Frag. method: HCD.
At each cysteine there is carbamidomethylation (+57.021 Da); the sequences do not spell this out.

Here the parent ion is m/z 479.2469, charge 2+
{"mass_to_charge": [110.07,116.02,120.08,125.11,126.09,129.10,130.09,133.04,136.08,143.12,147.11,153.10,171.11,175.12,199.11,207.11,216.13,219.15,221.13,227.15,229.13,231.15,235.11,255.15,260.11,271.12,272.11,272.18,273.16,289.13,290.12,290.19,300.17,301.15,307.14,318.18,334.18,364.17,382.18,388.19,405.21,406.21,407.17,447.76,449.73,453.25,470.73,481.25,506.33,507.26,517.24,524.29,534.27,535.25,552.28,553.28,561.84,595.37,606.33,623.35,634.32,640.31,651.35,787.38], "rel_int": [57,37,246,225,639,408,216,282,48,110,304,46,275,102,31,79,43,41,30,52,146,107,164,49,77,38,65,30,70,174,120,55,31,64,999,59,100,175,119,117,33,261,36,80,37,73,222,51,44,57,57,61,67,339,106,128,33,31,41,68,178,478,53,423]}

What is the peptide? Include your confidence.
[Acetyl]-KFSFVCK
Conf.: firm

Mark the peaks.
{"Imm-F": 120.08, "y1-H2O": 129.10, "y1-NH3": 130.09, "Imm-C(cam)": 133.04, "a1": 143.12, "y1": 147.11, "b1": 171.11, "internal FS-CO": 207.11, "internal FS": 235.11, "internal VC": 260.11, "y2-H2O": 289.13, "y2-NH3": 290.12, "a2": 290.19, "b2-H2O": 300.17, "b2-NH3": 301.15, "y2": 307.14, "b2": 318.18, "internal SFV": 334.18, "internal FSF-H2O": 364.17, "internal FSF": 382.18, "b3-NH3": 388.19, "b3": 405.21, "y3": 406.21, "internal FVC": 407.17, "p-NH3^2+": 470.73, "internal FSFV": 481.25, "a4": 524.29, "b4-H2O": 534.27, "b4-NH3": 535.25, "b4": 552.28, "y4": 553.28, "a5": 623.35, "b5-NH3": 634.32, "y5": 640.31, "b5": 651.35, "y6": 787.38}

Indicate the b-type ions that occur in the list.
b1, b2, b3, b4 and b5.

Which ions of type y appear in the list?
y1, y2, y3, y4, y5 and y6.

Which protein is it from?
Lithostathine-1-alpha (REG1A, P05451), residues 157 to 163; number of other genes with the same peptide: 1.

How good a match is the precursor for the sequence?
+0.3 ppm, based on a calculated m/z of 479.2468.